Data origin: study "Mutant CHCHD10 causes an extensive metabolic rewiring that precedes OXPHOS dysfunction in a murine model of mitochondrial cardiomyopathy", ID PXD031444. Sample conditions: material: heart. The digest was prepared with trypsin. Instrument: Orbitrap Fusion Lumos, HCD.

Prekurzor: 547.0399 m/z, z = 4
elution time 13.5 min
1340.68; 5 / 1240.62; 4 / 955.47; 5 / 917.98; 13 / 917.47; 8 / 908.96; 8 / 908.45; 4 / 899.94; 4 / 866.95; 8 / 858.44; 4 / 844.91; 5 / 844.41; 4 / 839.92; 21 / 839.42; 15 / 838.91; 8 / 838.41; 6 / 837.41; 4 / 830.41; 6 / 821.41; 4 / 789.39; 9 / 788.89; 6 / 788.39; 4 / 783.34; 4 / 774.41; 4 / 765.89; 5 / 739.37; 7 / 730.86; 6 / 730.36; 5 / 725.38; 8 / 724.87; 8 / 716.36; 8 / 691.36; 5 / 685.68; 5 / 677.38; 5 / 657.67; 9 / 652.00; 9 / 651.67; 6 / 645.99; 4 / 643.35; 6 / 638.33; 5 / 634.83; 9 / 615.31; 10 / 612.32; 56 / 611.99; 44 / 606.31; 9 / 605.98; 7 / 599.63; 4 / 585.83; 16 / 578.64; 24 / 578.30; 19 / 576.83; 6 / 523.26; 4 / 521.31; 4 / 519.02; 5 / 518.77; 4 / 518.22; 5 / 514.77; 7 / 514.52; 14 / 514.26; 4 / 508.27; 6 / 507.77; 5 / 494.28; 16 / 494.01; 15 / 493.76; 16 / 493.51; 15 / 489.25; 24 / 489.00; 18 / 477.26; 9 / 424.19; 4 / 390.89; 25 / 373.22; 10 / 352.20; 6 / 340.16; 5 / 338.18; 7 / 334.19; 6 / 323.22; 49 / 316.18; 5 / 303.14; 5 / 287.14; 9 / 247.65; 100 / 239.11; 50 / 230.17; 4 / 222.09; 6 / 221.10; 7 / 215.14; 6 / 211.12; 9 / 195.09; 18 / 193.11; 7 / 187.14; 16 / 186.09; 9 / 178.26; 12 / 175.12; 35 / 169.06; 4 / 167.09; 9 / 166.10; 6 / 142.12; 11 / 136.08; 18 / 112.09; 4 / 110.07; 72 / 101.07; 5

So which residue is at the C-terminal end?
Arginine (R).

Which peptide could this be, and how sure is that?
{"ITHTGQVYDEK[+304.2071]DYRR": "near certain"}

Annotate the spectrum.
y1 175.12; y3 494.28; y3++ 247.65; y5++ 521.31; y6++ 585.83; y6+++ 390.89; y7++ 643.35; y8++ 724.87; y9++ 774.41; y11++ 866.95; y11+++ 578.30; y12++ 917.47; y12+++ 611.99; y13+++ 657.67; y13++++ 493.51; y14+++ 691.36; y14++++ 518.77; b2 215.14; b3 352.20; b6 638.33; y3-NH3 477.26; y6-H2O++ 576.83; y7-NH3++ 634.83; y8-NH3++ 716.36; y9-NH3++ 765.89; y11-NH3++ 858.44; y12-NH3++ 908.96; b3-H2O 334.19; a2 187.14; int GQ 186.09; int TH-CO 211.12; int TH-H2O 221.10; int TH 239.11; int TGQ 287.14; int THT 340.16; int HTGQ 424.19; int DEK[+304.2071] 677.38; Imm-Q 101.07; Imm-H 110.07; Imm-R-NH3 112.09; Imm-Y 136.08; y13++++ 13C 493.76; y13++++ 13C2 494.01; y14++++ 13C 519.02; y11+++ 13C 578.64; y12+++ 13C 612.32; y8++ 13C 725.38; y12++ 13C 917.98